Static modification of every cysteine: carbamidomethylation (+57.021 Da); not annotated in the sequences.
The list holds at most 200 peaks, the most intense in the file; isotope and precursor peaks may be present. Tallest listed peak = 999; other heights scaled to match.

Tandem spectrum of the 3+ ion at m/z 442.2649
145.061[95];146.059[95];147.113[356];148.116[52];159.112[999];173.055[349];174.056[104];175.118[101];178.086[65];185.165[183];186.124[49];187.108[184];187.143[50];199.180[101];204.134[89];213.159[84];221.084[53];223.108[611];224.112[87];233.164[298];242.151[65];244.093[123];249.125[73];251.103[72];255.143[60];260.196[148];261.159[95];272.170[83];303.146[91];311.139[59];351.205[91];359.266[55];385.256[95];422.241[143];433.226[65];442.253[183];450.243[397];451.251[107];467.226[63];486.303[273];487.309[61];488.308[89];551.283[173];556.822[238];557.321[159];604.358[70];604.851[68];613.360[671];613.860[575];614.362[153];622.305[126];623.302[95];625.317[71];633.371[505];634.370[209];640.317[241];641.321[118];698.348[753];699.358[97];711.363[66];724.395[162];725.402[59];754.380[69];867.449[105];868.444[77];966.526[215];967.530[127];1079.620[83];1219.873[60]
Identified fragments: [(147.11, "y1"), (260.20, "y2"), (359.27, "y3"), (488.31, "y4"), (556.82, "y9^2"), (613.36, "y10^2"), (213.16, "b2"), (724.40, "b6"), (966.53, "b8"), (604.36, "y10-18^2"), (604.85, "y10-17^2"), (185.17, "a2"), (148.12, "y1 M+1"), (557.32, "y9^2 M+1"), (613.86, "y10^2 M+1"), (614.36, "y10^2 M+2"), (725.40, "b6 M+1"), (967.53, "b8 M+1")]
Interpretation: VLRPEELEVLK - 99%
Chemical formula: C60H105N15O18
Monoisotopic mass: 1323.7762 Da
Precursor error: -2.5 ppm
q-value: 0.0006
Residues whose order the peaks leave open: R3-E6
Looks chimeric with: SVFEAFGK, charge 2, m/z 442.73; its peaks: b2 187.11, y2 204.13, y3 351.21, y4 422.24, y5 551.28, y6 698.35

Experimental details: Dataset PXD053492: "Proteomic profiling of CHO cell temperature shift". Taxon: Cricetulus griseus. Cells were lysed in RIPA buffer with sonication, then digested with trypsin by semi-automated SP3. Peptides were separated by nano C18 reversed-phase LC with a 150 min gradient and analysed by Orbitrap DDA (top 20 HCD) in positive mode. Experimental condition: strain: CHO-K1 (monoclonal antibody producing); material: cells; medium: SFM-II; treatment: 37 °C (no shift). The digestion used trypsin. MS instrument: Orbitrap Eclipse | fragmentation: HCD.